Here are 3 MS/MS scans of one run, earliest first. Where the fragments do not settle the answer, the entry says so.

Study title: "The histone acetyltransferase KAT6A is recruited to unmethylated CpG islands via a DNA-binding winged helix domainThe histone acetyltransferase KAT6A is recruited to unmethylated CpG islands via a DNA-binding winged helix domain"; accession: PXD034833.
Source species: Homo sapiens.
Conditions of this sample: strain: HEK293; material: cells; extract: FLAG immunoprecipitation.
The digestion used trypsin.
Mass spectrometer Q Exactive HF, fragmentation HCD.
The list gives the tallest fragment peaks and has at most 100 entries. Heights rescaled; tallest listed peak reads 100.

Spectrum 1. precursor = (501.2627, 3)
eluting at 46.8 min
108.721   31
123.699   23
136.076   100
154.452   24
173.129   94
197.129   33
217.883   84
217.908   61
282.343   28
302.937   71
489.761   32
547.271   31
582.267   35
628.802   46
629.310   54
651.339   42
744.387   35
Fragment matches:
y7 744.39
y12^2 651.34
b6 629.31
Ranked matches:
#1 AQDRTGKQDGLSPK isolated at M+1 (0.50)
#2 something unlisted (0.50)
Measured neutral mass: 1500.766 Da (M+1 peak)

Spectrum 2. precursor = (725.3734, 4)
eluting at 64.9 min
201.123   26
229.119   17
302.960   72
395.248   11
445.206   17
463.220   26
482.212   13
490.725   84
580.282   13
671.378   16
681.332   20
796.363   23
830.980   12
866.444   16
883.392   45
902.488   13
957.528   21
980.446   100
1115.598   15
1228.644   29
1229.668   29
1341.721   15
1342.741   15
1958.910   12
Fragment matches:
y5 580.28
y6 +T 681.33
y7 +D 796.36
y8 +S 883.39
y9 +P 980.45
y9^2 490.73
b2 +EV 229.12
b4 +YA 463.22
b16^2 902.49
y9-17^2 482.21
b4-18 445.21
b6-18 671.38
a2 201.12
Ranked matches:
#1 EVYALLYSDKKDAPPLLPSDTGQGYR isolated at M+2 (0.90)
Intensity explained: 63%; Measured neutral mass: 2897.464 Da (M+2 peak)

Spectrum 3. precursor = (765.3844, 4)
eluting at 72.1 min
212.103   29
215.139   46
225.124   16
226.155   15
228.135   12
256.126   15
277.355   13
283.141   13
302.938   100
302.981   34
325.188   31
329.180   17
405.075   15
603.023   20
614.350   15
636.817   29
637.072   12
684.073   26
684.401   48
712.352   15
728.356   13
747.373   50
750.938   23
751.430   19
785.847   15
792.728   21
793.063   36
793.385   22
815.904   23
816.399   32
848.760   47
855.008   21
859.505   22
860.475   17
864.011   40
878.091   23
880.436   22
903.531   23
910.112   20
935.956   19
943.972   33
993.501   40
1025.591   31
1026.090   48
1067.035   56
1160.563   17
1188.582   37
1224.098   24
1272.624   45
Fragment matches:
y12^2 747.37
y13^2 +H 815.90
y15^2 +QQ 943.97
y16^2 +V 993.50
y17^2 +F 1067.04
y19^2 +GW 1188.58
y19^3 792.73
y20^2 +A 1224.10
y20^3 816.40
y21^2 +P 1272.62
y21^3 848.76
y23^3 +PS 910.11
b2 +TL 215.14
b3 +N 329.18
internal LNP 325.19
y19^3 M+1 793.06
Ranked matches:
#1 TLNPSPAGWFVQQHPELELMSSFRER isolated at M+2 (0.90)
Intensity explained: 41%; Measured neutral mass: 3057.508 Da (M+2 peak)